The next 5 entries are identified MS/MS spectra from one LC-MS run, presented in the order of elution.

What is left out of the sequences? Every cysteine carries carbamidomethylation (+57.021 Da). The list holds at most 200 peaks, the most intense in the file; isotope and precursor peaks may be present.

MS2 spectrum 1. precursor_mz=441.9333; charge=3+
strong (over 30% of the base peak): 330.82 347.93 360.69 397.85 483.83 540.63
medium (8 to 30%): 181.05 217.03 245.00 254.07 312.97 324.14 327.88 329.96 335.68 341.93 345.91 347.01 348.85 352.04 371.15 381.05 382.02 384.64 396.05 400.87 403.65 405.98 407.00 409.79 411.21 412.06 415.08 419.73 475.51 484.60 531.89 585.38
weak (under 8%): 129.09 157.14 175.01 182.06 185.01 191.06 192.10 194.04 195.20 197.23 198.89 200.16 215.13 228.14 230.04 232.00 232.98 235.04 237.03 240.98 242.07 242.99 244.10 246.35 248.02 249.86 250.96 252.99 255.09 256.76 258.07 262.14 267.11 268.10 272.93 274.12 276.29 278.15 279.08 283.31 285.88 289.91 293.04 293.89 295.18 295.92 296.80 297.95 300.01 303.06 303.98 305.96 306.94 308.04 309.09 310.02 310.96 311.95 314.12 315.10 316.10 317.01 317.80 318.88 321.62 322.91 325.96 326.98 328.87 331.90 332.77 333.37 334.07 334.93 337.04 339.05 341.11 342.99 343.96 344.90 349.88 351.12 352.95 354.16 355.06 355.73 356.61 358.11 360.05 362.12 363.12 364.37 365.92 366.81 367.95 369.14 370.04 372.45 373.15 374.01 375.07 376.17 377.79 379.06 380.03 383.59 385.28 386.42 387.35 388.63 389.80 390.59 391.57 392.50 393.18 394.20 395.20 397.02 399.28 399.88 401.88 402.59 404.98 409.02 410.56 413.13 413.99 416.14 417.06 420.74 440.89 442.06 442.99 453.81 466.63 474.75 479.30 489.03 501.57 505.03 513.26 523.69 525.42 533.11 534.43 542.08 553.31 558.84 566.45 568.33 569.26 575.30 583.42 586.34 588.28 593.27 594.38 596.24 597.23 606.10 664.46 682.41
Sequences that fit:
1. DEIKPRPKKGR (99%)
Assignments:
y5 585.38
y6++ 371.15
y7++ 419.73
y8++ 483.83
y9++ 540.63
y9+++ 360.69
b2 245.00
a2 217.03
y5 isotope 586.34

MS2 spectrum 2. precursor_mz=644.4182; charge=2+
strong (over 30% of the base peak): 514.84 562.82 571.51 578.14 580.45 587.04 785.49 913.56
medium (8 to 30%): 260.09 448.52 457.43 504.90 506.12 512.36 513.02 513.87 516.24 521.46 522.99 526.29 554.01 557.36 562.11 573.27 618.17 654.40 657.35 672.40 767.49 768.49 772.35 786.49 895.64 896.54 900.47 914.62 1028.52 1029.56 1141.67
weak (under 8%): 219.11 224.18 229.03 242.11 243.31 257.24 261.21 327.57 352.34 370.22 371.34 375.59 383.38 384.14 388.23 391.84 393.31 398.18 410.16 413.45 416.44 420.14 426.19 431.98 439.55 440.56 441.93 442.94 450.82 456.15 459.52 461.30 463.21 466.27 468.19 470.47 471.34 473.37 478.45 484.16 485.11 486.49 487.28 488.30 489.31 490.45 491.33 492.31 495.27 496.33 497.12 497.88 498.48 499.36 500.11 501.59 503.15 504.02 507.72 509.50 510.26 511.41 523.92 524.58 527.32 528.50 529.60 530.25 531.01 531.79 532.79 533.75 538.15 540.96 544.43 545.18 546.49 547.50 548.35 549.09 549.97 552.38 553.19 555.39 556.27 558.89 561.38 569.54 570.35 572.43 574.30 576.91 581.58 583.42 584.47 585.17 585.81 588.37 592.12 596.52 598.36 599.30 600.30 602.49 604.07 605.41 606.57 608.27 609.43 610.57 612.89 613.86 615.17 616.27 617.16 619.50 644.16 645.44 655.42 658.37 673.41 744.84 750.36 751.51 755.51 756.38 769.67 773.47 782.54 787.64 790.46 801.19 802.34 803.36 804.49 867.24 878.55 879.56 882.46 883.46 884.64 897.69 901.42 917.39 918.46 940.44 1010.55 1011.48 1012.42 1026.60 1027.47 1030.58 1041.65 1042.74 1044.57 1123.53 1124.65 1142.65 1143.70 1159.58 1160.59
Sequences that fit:
1. DMKKIRKKLK (99%)
Assignments:
y2 260.09
y3 388.23
y4 516.24
y5 672.40
y6 785.49
y7 913.56
y7++ 457.43
y8 1041.65
y8++ 521.46
y9++ 587.04
b4 503.15
b5 616.27
b6 772.35
b7 900.47
b8 1028.52
b8++ 514.84
b9 1141.67
b9++ 571.51
y2-H2O 242.11
y3-H2O 370.22
y5-H2O 654.40
y6-H2O 767.49
b4-H2O 485.11
b5-H2O 598.36
b5-NH3 599.30
b8-H2O 1010.55
b9-NH3 1124.65
y3-H2O isotope 371.34
b5 isotope 617.16
y5 isotope 673.41
b6 isotope 773.47
y6 isotope 786.49
b7 isotope 901.42
y7 isotope 914.62
b8 isotope 1029.56
y8 isotope 1042.74
b9 isotope 1142.65

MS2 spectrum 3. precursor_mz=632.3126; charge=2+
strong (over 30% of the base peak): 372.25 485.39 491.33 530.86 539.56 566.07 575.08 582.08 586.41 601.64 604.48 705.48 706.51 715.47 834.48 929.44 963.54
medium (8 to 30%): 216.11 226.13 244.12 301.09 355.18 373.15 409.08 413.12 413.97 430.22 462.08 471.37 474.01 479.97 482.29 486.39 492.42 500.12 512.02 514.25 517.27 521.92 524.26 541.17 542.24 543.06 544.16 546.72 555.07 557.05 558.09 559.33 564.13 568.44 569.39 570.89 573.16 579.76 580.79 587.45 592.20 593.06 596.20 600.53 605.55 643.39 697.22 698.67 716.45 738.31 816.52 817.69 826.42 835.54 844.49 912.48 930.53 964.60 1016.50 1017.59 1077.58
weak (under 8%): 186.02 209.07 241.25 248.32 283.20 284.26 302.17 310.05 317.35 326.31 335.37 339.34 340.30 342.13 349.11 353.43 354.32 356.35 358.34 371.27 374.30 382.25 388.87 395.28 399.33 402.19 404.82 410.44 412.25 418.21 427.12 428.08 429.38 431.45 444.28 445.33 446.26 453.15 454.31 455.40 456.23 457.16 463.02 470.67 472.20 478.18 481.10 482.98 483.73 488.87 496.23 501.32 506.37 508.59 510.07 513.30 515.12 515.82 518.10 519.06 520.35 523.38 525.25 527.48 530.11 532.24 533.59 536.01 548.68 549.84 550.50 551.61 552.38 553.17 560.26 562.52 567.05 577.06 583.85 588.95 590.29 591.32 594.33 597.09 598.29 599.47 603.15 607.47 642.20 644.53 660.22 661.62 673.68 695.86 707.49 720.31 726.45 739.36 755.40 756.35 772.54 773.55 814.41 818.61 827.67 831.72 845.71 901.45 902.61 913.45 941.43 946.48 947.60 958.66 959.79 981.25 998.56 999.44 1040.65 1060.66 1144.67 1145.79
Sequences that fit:
1. DANEETIRSKT (99%)
Assignments:
y4 491.33
y5 604.48
y6 705.48
y7 834.48
y8 963.54
y8++ 482.29
y9 1077.58
y9++ 539.56
y10++ 575.08
b3 301.09
b4 430.22
b5 559.33
b6 660.22
b8 929.44
b9 1016.50
b10 1144.67
y7-H2O 816.52
b3-H2O 283.20
b4-H2O 412.25
b4-NH3 413.12
b5-H2O 541.17
b5-NH3 542.24
b7-H2O 755.40
b7-NH3 756.35
b8-NH3 912.48
b9-NH3 999.44
a4 402.19
y4 isotope 492.42
b5 isotope 560.26
y5 isotope 605.55
y6 isotope 706.51
y7-H2O isotope 817.69
y7 isotope 835.54
b8-NH3 isotope 913.45
b8 isotope 930.53
y8 isotope 964.60
b9 isotope 1017.59
b10 isotope 1145.79

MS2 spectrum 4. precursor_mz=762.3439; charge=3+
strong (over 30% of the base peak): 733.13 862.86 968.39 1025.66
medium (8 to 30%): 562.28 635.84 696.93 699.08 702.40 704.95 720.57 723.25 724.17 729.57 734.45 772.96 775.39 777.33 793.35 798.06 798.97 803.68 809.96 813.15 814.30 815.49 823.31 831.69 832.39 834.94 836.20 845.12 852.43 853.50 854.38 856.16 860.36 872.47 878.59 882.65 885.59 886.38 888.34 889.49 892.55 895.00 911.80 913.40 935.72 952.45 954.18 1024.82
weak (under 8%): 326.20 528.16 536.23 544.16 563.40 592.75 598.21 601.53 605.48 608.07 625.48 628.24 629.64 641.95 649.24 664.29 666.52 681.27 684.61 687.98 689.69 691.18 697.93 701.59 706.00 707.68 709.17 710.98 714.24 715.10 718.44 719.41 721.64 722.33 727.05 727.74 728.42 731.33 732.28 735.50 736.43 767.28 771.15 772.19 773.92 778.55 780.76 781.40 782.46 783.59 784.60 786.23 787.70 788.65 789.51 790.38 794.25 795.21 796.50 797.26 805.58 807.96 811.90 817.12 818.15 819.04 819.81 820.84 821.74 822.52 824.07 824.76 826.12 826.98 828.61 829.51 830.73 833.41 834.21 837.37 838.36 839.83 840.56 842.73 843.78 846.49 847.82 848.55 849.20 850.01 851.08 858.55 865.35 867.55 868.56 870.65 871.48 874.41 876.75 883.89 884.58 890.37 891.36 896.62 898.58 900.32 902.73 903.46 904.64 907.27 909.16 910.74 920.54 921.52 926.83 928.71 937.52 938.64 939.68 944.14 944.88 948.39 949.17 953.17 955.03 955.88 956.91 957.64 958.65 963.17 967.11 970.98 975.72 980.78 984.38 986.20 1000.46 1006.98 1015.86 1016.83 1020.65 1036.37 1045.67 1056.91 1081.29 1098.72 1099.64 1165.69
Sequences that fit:
1. DMIDSHVHFGEQPTEPIDFA (90%)
Assignments:
b12++ 699.08
b14++ 798.06
b19+++ 733.13
y5 or b5 562.28
y15++ or b15++ 862.86

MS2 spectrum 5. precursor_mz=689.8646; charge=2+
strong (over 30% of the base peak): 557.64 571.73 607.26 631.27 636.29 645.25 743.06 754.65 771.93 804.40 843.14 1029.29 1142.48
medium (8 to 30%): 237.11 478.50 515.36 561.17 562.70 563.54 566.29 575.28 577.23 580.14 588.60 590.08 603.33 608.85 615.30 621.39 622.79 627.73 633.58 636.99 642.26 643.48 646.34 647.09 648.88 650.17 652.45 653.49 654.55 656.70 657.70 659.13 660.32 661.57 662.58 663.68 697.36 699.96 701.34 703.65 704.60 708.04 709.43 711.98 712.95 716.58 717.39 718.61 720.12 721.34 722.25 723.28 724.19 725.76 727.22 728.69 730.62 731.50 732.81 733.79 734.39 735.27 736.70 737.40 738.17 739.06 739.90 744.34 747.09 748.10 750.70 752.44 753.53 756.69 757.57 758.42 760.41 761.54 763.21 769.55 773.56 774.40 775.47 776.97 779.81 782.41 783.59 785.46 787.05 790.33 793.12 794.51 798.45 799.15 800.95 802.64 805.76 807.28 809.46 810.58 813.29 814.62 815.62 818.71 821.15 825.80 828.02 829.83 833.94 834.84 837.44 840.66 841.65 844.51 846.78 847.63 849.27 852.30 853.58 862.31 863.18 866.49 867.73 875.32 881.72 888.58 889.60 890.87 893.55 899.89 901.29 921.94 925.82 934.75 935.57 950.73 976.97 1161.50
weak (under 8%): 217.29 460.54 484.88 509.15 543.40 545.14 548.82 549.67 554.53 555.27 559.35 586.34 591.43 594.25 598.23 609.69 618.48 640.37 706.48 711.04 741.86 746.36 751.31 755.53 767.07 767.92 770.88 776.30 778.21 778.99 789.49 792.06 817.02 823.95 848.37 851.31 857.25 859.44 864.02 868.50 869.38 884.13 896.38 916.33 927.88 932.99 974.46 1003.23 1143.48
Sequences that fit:
1. DTNLTNLEKLFA (98%)
Assignments:
y2 237.11
y5 607.26
b5 545.14
b6 659.13
b8 901.29
b9 1029.29
b10 1142.48
b10++ 571.73
b11++ 645.25
b10 isotope 1143.48

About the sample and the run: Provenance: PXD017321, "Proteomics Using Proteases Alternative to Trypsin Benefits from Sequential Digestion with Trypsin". Taxon: Schizosaccharomyces pombe OY26. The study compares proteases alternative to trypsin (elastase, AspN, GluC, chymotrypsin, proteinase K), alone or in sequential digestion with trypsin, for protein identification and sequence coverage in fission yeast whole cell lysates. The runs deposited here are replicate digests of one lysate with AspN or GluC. Experimental condition: strain: oy26; material: whole cell lysate; extract: in-gel digest with AspN. Protease: Asp-N. Instrument: LTQ Orbitrap Elite; fragmentation: CID. Expect fragment mass errors of up to 0.5 m/z.